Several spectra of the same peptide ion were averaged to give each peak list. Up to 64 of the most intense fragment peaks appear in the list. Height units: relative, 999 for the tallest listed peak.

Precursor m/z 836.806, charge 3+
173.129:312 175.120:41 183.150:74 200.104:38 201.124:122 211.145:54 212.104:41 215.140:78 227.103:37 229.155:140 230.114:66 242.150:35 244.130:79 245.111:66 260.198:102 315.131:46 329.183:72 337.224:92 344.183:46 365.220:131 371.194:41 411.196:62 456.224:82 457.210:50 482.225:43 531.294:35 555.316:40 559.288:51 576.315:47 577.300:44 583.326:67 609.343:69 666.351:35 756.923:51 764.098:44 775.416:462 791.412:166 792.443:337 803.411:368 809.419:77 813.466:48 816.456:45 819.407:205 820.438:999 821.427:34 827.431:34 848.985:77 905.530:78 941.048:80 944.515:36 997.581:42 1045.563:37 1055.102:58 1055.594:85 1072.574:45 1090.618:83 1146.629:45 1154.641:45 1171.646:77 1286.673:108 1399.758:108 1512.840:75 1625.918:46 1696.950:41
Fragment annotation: y2 +LK 260.198 | y7 816.456 | y8 +Q 944.515 | y9 +Q 1072.574 | y10 +V 1171.646 | y11 +D 1286.673 | y12 +L 1399.758 | y13 +L 1512.840 | y13^2 756.923 | y14 +L 1625.918 | y14^2 813.466 | y15 +A 1696.950 | y15^2 848.985 | y16^2 +L 905.530 | y17^2 +A 941.048 | y18^2 +L 997.581 | y19^2 +D 1055.102 | y20^2 +A 1090.618 | y21^2 +Q 1154.641 | b2 +SL 201.124 | b3 +Q 329.183 | a2 173.129 | int(QAD) 315.131 | int(ADLA) 371.194 | y19^2 13C 1055.594
Best match: SLQADLALALLLDVQQGLRDDLK
Match probability: 0.99
Competing matches: nothing close
Modified residues: none
Chemical formula: C110H190N30O36
Bonds covered: 16 of 22
Order not shown by the fragments: S1-L2, G17-D21, L22-K23

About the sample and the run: The sample comes from Escherichia coli. Fragmentation type: HCD.